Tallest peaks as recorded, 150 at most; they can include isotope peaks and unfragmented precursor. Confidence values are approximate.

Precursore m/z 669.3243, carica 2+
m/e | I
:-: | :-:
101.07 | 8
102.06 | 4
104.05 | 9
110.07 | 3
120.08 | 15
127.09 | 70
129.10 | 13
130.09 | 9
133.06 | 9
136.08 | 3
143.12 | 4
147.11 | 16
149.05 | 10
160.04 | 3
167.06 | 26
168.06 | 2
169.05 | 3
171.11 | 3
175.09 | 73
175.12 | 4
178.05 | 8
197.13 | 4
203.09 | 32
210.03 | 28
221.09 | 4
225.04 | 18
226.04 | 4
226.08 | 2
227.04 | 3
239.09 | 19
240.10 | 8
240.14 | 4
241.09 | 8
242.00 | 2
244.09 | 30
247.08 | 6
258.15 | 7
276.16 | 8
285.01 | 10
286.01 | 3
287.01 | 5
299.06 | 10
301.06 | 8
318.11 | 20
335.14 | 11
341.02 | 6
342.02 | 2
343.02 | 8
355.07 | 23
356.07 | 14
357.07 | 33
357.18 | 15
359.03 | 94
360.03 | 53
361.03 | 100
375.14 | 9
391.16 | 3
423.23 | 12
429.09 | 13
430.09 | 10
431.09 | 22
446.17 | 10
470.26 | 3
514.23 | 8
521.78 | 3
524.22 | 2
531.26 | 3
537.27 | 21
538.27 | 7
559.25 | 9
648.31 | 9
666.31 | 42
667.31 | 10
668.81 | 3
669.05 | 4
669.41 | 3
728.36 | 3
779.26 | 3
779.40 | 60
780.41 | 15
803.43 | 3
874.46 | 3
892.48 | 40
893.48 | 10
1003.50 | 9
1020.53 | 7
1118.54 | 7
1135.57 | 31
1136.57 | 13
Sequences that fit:
1. AMDQLIENFEK (confidence 99%)
Modified residues: none
Chemical formula: C58H92N14O20S
Monoisotopic mass: 1336.6333 Da
Intensity explained: 41%
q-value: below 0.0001
Neutral mass: 1336.634 Da
What each peak is: y1 = 147.11, y2 = 276.16, y3 = 423.23, y4 = 537.27, y5 = 666.31, y6 = 779.40, y7 = 892.48, y9 = 1135.57, b2 = 203.09, b3 = 318.11, b4 = 446.17, b5 = 559.25, y1-H2O = 129.10, y1-NH3 = 130.09, y2-H2O = 258.15, y5-H2O = 648.31, y9-NH3 = 1118.54, a2 = 175.09, a5 = 531.26, DQL internal = 357.18, MDQ internal = 375.14, ENF internal = 391.16, DQLI internal = 470.26, Q immonium = 101.07, E immonium = 102.06, M immonium = 104.05, F immonium = 120.08, y4 isotope = 538.27, y5 isotope = 667.31, y6 isotope = 780.41, y9 isotope = 1136.57

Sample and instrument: Proteolysis was carried out with trypsin. The measurements were made on Q Exactive.